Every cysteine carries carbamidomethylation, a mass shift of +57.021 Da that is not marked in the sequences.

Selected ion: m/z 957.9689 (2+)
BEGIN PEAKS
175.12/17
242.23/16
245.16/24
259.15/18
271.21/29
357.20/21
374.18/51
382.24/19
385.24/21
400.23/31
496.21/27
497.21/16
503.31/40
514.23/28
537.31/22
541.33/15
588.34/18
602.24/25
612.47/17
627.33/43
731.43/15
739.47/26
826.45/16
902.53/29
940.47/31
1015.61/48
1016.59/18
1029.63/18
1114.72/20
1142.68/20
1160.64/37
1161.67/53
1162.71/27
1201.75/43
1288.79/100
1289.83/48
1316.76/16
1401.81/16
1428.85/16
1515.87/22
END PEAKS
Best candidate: [+27.9949]-NQENISSVLYSDSFRK - likely, 75%
Observed mass: 1913.923 Da
Interpreted peaks: 271.21 (b(2)); 382.24 (b(3)-H2O); 400.23 (b(3)); 496.21 (b(4)-H2O); 514.23 (b(4)); 537.31 (y(4)); 627.33 (b(5)); 739.47 (y(6)); 902.53 (y(7)); 1015.61 (y(8)); 1016.59 (y(8) M+1); 1114.72 (y(9)); 1201.75 (y(10)); 1288.79 (y(11)); 1289.83 (y(11) M+1); 1401.81 (y(12)); 1515.87 (y(13))

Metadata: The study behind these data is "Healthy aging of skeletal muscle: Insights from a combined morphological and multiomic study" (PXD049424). Source species: Homo sapiens. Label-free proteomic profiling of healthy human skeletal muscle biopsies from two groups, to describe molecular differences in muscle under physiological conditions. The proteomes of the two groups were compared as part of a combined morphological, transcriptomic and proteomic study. Sample details: material: skeletal muscle biopsy; clinical group: healthy (no neuromuscular disorder); extract: whole tissue protein lysate, tryptic digest. Digested with trypsin. Mass spectrometer: Orbitrap Fusion Lumos. Fragmentation method: HCD. Fragments were measured at unit resolution, so match them within 0.5 m/z.